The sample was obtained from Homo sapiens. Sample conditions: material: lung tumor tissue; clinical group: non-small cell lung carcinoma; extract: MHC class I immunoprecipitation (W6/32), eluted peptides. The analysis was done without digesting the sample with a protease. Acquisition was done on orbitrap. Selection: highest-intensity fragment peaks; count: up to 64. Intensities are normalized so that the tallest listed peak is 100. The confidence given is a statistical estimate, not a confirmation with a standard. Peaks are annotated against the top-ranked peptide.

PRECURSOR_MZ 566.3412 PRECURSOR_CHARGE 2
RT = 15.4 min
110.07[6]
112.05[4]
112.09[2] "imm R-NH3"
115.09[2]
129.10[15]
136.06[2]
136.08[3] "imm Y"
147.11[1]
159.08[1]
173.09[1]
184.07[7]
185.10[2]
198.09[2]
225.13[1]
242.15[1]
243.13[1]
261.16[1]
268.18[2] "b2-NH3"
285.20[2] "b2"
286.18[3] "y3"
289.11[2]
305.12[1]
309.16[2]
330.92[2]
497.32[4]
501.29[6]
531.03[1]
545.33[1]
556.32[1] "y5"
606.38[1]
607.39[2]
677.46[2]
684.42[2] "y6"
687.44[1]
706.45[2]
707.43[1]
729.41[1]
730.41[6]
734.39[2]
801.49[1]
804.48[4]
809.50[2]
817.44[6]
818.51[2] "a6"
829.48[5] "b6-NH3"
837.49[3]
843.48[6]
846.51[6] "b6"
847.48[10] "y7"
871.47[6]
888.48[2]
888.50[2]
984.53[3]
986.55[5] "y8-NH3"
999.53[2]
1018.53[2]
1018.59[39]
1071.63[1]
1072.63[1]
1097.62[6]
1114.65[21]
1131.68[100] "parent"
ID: KRYKNRPGL (confidence 0.90)
PTMs: none; Precursor mass error: +0.5 ppm; Intensity explained: 43%; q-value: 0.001; Measured neutral mass: 1130.668 Da; Order taken from the database: K1-R2, N5-R6, P7-L9